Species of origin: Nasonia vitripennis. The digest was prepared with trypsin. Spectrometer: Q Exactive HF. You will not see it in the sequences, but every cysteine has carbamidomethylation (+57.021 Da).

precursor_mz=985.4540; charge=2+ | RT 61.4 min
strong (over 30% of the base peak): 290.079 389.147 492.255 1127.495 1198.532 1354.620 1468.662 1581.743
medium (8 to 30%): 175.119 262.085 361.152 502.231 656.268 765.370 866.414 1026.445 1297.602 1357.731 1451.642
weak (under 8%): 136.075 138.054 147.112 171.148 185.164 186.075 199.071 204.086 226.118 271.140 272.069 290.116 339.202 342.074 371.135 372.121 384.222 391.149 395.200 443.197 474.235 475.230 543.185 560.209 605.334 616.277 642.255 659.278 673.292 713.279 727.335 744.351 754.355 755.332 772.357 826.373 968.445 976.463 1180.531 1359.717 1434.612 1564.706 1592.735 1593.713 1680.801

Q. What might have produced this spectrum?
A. CEVINGVATCTCLPGYR
How sure: 0.99
Other candidates: -

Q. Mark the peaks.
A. 175.119 [y1 +R], 395.200 [y3 +GY], 492.255 [y4 +P], 605.334 [y5 +L], 765.370 [y6 +C], 866.414 [y7 +T], 1026.445 [y8 +C], 1127.495 [y9 +T], 1198.532 [y10 +A], 1297.602 [y11 +V], 1354.620 [y12 +G], 1468.662 [y13 +N], 1581.743 [y14 +I], 1680.801 [y15 +V], 290.079 [b2 +CE], 389.147 [b3 +V], 502.231 [b4 +I], 616.277 [b5 +N], 673.292 [b6 +G], 772.357 [b7 +V], 475.230 [y4-17], 1180.531 [y10-18], 1451.642 [y13-17], 1564.706 [y14-17], 272.069 [b2-18], 371.135 [b3-18], 656.268 [b6-17], 754.355 [b7-18], 755.332 [b7-17], 826.373 [b8-17], 262.085 [a2], 361.152 [a3], 474.235 [a4], 271.140 [int(NGV)], 384.222 [int(VING)], 136.075 [imm(Y)]

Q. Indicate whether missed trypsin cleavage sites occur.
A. No, none.

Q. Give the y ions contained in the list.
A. y1, y3, y4, y5, y6, y7, y8, y9, y10, y11, y12, y13, y14 and y15.

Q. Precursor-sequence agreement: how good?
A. The error is +4.0 ppm relative to the theoretical m/z of 985.4501.

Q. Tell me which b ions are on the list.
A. b2, b3, b4, b5, b6 and b7.